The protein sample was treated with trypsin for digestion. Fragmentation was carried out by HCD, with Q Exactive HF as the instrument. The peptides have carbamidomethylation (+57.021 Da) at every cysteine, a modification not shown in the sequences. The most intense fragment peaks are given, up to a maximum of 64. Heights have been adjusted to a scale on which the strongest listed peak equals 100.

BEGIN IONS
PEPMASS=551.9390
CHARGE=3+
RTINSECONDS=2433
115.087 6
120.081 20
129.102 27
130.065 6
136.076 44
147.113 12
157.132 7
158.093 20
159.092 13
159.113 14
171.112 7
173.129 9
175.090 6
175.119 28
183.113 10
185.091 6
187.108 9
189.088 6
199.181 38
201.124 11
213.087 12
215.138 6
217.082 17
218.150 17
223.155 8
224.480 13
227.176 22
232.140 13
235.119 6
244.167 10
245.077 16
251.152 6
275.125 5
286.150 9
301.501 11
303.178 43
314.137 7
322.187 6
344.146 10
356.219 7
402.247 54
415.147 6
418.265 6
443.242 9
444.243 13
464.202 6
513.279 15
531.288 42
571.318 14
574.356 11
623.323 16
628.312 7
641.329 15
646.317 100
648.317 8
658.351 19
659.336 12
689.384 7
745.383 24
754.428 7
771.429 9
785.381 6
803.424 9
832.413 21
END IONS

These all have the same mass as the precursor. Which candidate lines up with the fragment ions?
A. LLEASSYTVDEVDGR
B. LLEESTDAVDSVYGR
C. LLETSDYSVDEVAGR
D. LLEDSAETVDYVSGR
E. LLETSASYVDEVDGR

LLETSDYSVDEVAGR, listed as C. Compare the matched b and y ions: 4 for A, 4 for B, 10 for C, 4 for D and 4 for E.

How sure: almost certain
Interpreted peaks:
y1	175.119
y2	232.140
y3	303.178
y4	402.247
y5	531.288
y6	646.317
y7	745.383
y8	832.413
b2	227.176
b3	356.219
y1-NH3	158.093
y3-NH3	286.150
y5-H2O	513.279
y6-H2O	628.312
a2	199.181
internal SV-CO	159.113
internal VA	171.112
internal SV	187.108
internal TS	189.088
internal DE-CO	217.082
internal DE	245.077
internal VDE	344.146
imm Y	136.076